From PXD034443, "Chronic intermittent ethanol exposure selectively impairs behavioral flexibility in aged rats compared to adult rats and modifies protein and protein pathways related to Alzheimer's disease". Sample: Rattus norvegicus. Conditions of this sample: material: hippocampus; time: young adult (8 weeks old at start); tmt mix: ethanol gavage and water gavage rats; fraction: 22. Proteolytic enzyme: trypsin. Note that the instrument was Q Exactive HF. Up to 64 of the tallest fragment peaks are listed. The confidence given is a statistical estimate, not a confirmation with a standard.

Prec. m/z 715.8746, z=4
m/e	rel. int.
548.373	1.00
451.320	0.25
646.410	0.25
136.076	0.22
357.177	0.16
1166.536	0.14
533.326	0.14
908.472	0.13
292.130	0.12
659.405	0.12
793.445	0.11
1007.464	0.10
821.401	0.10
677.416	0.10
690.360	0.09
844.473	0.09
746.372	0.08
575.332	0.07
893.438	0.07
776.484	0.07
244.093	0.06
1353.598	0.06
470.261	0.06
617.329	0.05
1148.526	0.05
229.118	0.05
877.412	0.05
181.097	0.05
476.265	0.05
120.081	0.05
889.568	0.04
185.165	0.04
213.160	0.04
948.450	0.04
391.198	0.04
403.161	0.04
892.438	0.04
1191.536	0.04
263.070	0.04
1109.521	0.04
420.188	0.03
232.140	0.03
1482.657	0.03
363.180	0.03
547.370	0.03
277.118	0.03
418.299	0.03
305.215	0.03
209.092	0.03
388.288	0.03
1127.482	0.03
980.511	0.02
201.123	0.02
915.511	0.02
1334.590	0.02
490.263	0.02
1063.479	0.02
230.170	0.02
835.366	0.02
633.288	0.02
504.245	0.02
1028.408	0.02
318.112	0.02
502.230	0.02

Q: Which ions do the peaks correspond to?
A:
451.320	y1
548.373	y2
677.416	y3
776.484	y4
889.568	y5
229.118	b2
357.177	b3
470.261	b4
617.329	b5
746.372	b6
877.412	b7
948.450	b8
1063.479	b9
1191.536	b10
1482.657	b12
659.405	y3-H2O
201.123	a2
185.165	internal VL-CO
213.160	internal VL
244.093	internal DQ
277.118	internal FE
292.130	internal QY
318.112	internal MAD
391.198	internal YQV
420.188	internal QYQ
490.263	internal YQVV
504.245	internal DQLF
120.081	F immonium
136.076	Y immonium
305.215	tag ion

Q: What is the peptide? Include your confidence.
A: LDQLFEMADQYQYQVVLVEPK[TMTpro]
Certainty: 0.99

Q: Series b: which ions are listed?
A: b2, b3, b4, b5, b6, b7, b8, b9, b10 and b12.